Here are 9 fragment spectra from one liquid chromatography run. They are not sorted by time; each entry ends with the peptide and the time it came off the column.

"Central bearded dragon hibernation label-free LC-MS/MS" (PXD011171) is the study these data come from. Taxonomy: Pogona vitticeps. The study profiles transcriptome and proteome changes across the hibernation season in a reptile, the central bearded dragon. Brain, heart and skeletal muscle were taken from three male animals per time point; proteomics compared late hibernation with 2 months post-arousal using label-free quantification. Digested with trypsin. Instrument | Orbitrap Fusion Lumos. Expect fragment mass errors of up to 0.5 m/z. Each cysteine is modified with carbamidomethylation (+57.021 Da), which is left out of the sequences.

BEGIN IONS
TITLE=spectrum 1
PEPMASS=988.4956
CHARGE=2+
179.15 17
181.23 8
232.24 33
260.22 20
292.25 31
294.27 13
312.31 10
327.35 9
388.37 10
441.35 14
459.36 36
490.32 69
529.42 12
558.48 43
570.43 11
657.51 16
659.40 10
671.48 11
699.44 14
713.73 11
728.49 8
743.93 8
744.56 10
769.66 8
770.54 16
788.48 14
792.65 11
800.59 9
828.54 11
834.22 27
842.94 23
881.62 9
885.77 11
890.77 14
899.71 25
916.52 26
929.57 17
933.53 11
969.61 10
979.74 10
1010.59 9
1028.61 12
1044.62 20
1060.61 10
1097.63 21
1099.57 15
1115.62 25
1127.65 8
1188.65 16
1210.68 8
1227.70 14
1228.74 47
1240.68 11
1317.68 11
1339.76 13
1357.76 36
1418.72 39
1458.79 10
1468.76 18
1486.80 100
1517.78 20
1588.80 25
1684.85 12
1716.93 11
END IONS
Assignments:
1486.80 b14
490.32 y4
1228.74 b12
558.48 b5 or b11 2+
1418.72 y13
459.36 b4
1357.76 b13
232.24 a2
292.25 y2
916.52 b9
1588.80 y15
1115.62 b11
899.71 b17 2+ or y17-H2O 2+
1097.63 b11-H2O
1517.78 y14
260.22 b2
1044.62 b10
1468.76 b14-H2O
179.15 y1
1188.65 y11
770.54 b7-H2O
788.48 b7
441.35 b4-H2O
1339.76 b13-H2O
1684.85 b16
792.65 b15 2+
1716.93 y16
828.54 b8-NH3
1317.68 y12
1060.61 y9
1458.79 a14
979.74 p-H2O 2+
388.37 b3
659.40 b6
1210.68 b12-H2O
743.93 b14 2+
Call: CVKAVTEGAKAIEEPTIC
P(correct): 99%
RT: 46.1 min

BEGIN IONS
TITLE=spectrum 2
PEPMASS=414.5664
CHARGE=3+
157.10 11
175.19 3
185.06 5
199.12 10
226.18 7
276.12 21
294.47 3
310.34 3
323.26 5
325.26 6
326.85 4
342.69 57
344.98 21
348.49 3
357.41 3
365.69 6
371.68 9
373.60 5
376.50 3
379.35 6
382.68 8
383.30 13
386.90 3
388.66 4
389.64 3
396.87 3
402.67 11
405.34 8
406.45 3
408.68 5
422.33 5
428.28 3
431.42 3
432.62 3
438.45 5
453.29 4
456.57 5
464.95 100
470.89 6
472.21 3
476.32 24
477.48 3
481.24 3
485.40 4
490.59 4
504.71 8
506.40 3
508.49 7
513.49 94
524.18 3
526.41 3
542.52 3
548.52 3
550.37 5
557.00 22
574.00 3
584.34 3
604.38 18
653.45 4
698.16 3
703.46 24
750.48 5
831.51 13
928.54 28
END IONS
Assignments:
464.95 y8 2+
513.49 y9 2+
342.69 y9 3+
928.54 y8
703.46 y6
476.32 y4
557.00 y10 2+
276.12 y2
604.38 y5
831.51 y7
383.30 a4 or b7 2+
157.10 y1-H2O
199.12 b2-H2O
371.68 y10 3+
405.34 y3
175.19 y1
477.48 y4 iso1
406.45 y3 iso1
Call: [Acetyl]-SSPPKVKAETR
P(correct): 99%
RT: 30.4 min

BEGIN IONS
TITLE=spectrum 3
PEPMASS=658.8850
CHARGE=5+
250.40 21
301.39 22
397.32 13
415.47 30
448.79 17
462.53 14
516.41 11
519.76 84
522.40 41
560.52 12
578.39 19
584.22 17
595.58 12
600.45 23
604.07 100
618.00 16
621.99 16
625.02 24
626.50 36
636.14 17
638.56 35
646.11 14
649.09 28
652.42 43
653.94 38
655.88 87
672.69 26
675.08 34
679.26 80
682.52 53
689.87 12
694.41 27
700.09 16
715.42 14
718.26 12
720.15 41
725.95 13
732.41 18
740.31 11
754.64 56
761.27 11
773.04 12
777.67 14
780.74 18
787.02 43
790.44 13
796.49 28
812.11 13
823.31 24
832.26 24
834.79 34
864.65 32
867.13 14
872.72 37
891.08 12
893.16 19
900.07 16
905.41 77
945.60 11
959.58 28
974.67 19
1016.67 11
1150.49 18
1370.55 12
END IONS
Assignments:
905.41 y24 3+
682.52 y6
787.02 b20 3+
522.40 y14 3+
834.79 y22 3+
864.65 b14 2+
415.47 b3 or b7-H2O 2+
796.49 y7
672.69 y12 2+
250.40 a2
893.16 b15 2+
578.39 b4
974.67 b16 2+
462.53 y4
397.32 b3-H2O
790.44 b6
560.52 y15 3+ or b4-H2O
761.27 y20 3+
Call: NYHYPDGYGRPYEDGYHGSEHNYGSLSR
P(correct): 99%
RT: 43.2 min

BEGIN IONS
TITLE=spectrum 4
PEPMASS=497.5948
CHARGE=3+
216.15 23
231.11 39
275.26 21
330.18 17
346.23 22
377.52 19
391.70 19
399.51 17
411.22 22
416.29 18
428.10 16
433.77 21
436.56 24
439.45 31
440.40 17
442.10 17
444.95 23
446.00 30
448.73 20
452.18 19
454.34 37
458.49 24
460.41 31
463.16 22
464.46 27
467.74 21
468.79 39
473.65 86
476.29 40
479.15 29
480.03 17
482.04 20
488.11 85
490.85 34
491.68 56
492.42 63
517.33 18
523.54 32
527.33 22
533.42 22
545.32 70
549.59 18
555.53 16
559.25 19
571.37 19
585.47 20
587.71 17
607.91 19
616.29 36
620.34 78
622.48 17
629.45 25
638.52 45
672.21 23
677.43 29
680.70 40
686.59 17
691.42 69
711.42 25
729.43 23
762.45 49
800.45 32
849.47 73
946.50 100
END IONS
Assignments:
946.50 y9
473.65 y9 2+
620.34 y5
849.47 y8
545.32 b5
691.42 y6
491.68 p-H2O 3+
762.45 y7
638.52 y12 2+
468.79 y13 3+
523.54 y10 2+
800.45 b8
711.42 b7-H2O
436.56 b9 2+
729.43 b7
216.15 b2
533.42 y4
346.23 y6 2+
527.33 b5-H2O
275.26 y2
391.70 b8-H2O 2+
517.33 a5
Call: SKTEVPSAASEEKK
P(correct): 99%
RT: 29.6 min

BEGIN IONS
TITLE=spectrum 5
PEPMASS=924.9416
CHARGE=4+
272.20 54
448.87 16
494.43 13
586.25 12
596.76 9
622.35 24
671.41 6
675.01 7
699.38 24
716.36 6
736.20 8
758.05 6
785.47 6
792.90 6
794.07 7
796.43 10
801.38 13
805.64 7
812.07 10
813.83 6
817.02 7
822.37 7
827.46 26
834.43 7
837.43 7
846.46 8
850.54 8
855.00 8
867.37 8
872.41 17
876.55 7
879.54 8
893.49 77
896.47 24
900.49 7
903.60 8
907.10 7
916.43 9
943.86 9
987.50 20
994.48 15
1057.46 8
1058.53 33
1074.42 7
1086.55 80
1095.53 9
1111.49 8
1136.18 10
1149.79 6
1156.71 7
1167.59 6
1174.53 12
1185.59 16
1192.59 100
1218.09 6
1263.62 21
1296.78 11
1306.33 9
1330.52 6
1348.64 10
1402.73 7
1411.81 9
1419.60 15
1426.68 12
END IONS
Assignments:
1192.59 y11
1086.55 b9
893.49 y8
272.20 y2
1058.53 a9
827.46 b7
699.38 y6 or b6
1263.62 y12
987.50 b8
994.48 y9
494.43 b8 2+
1174.53 y11-H2O
586.25 b5
1426.68 y13
1296.78 b11
796.43 y7
1136.18 b21 2+
1411.81 b12
1306.33 y25 2+
596.76 y11 2+
1095.53 y10
943.86 b17 2+
879.54 b16 2+
1402.73 b26 2+
785.47 b14 2+
813.83 b15 2+
671.41 a6
Call: NRSEVIQCVPLDTGGMEAGQQYAPTTPPNTPDPR
P(correct): 99%
RT: 53.0 min

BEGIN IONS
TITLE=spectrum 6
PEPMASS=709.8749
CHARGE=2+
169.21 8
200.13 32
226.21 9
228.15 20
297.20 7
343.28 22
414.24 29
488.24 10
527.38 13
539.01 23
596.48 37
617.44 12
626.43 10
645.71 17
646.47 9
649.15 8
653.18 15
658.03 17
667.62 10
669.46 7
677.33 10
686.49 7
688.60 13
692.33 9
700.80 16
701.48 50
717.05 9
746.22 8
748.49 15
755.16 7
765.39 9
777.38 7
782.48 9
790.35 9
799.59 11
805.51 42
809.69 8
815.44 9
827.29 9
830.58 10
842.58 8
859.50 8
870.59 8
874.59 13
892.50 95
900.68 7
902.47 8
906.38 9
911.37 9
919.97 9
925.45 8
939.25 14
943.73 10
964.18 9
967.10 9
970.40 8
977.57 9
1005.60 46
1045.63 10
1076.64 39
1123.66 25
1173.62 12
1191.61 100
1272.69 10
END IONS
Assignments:
1191.61 y11
892.50 y8
1005.60 y9
805.51 y7
1076.64 y10
596.48 y11 2+
200.13 a2
414.24 b4
539.01 y10 2+
343.28 b3
228.15 b2
700.80 p-H2O 2+
748.49 y6
527.38 b5
1173.62 y11-H2O
617.44 y5
488.24 y4
1272.69 b12
970.40 b10-H2O
Call: NIDALSGMEGRKK
P(correct): 99%
RT: 40.5 min

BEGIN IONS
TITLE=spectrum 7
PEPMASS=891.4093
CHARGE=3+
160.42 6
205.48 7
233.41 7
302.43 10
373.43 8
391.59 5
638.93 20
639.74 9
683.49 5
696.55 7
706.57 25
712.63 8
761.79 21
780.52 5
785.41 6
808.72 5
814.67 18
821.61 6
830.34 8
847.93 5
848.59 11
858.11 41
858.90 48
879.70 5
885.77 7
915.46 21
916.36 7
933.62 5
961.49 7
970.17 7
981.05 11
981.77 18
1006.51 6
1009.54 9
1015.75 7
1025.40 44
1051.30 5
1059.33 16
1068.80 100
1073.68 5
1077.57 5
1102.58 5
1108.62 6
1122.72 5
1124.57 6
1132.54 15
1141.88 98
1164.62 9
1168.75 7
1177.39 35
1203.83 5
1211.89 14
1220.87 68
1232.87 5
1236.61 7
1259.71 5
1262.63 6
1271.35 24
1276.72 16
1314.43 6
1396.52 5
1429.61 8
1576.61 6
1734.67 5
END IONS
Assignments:
1141.88 y20 2+
1220.87 y22 2+
858.11 y15 2+
1177.39 y21 2+
706.57 y6
1271.35 y23 2+
761.79 y20 3+
915.46 y16 2+
638.93 y11 2+
1059.33 y19-H2O 2+ or y19-NH3 2+
1276.72 y11
1132.54 y20-H2O 2+
1211.89 y22-H2O 2+ or y22-NH3 2+
981.05 y17 2+
696.55 y12 2+
821.61 y7
683.49 y18 3+
1396.52 b13
847.93 y23 3+
1259.71 y11-NH3
Call: MTSAFSSMDGHEDGRELDFSALLR
P(correct): 99%
RT: 63.5 min

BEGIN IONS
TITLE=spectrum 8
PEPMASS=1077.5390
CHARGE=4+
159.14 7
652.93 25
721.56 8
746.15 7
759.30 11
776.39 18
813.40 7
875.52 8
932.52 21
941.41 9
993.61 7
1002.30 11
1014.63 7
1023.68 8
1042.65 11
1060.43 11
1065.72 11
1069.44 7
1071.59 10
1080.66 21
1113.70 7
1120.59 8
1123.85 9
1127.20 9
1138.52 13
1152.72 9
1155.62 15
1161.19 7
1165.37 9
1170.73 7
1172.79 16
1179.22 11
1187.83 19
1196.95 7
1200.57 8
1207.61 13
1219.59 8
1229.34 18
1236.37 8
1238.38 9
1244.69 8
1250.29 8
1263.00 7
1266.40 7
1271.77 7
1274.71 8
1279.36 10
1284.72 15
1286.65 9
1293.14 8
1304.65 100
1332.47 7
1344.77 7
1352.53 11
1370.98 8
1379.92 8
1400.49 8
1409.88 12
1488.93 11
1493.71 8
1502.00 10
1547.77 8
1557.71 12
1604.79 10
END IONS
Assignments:
1304.65 y12
652.93 y12 2+
932.52 y9
1187.83 b21 2+ or y22 2+
776.39 y7
1229.34 b22-H2O 2+ or y23-H2O 2+
1155.62 b10
1284.72 b11
1138.52 b20 2+ or b10-NH3
1207.61 y11
1557.71 b14
1042.65 b9
1352.53 b24 2+
759.30 b20 3+ or y7-NH3
1604.79 y15
941.41 b8
1238.38 b22 2+ or y23 2+
1286.65 y12-H2O
875.52 y8
1293.14 y24-H2O 2+
1547.77 y14
813.40 b7
159.14 immonium W
1014.63 a9
746.15 y13 2+
Call: SIRPMDIQTIESSVM[Oxidation]KTNNLVTVEGGWPQFGVGAEICAR
P(correct): 98%
RT: 69.1 min

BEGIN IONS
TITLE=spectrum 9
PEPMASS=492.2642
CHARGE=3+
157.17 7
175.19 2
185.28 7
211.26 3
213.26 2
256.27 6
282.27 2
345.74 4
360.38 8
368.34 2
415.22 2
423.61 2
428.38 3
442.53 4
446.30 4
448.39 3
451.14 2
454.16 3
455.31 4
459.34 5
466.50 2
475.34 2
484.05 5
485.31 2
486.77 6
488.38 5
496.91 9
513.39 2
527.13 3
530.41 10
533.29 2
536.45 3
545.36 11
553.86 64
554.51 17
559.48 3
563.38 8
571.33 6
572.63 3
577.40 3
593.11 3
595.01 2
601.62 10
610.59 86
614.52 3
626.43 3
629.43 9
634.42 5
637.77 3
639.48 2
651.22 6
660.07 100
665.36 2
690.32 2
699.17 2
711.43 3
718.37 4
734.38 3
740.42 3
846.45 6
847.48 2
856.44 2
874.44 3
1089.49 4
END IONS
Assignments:
660.07 y12 2+
610.59 y11 2+
553.86 y10 2+
545.36 y5-H2O or y10-NH3 2+
601.62 y11-H2O 2+
496.91 y9 2+
563.38 y5
360.38 y6 2+
256.27 b3
446.30 y8 2+
175.19 y1
Call: GVVINTGDRTVMGR
P(correct): 99%
RT: 42.6 min